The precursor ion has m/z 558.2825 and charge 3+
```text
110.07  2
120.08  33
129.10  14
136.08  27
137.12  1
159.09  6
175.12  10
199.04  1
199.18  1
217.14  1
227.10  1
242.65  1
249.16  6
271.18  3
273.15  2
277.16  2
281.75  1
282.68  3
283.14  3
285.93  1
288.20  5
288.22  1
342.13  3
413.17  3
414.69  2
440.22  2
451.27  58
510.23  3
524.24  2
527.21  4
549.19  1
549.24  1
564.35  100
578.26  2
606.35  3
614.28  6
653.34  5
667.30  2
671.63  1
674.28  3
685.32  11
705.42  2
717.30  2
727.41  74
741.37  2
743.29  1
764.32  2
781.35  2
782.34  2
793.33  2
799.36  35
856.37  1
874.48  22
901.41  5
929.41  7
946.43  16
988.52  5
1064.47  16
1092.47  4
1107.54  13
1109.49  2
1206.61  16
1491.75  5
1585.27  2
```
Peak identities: Imm-F (120.08), Imm-Y (136.08), y1 (175.12), int. PE (227.10), int. YL-CO (249.16), y2-NH3 (271.18), b3 (273.15), int. YL (277.16), y4^2+ (282.68), y2 (288.20), int. PED (342.13), int. PEDA (413.17), int. YLY (440.22), y3 (451.27), int. PEDAN (527.21), y4 (564.35), b6 (614.28), b7-H2O (667.30), int. PEDANF (674.28), b7 (685.32), y5 (727.41), b8-H2O (781.35), b8-NH3 (782.34), b8 (799.36), y6 (874.48), b9-NH3 (929.41), b9 (946.43), y7 (988.52), b10-NH3 (1092.47), b10 (1109.49)
Assignment: GSKPEDANFYLYLR
Estimated probability: 99%
Modified residues: none
Error: -0.0 ppm
Explained intensity: 78%
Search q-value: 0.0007
Source protein: T-cell surface glycoprotein CD3 epsilon chain (CD3E, P07766)
Position in protein: 102-115
Protein's organism: Homo sapiens
Residues whose order the peaks leave open: G1-K3, P4-D6

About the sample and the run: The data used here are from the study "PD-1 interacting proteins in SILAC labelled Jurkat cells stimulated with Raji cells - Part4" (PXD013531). The specimen is from Homo sapiens. Proteins were proteolysed with trypsin. Instrument for these spectra: Orbitrap Fusion Lumos. Charge deconvolution was applied to those fragments whose charge was readable.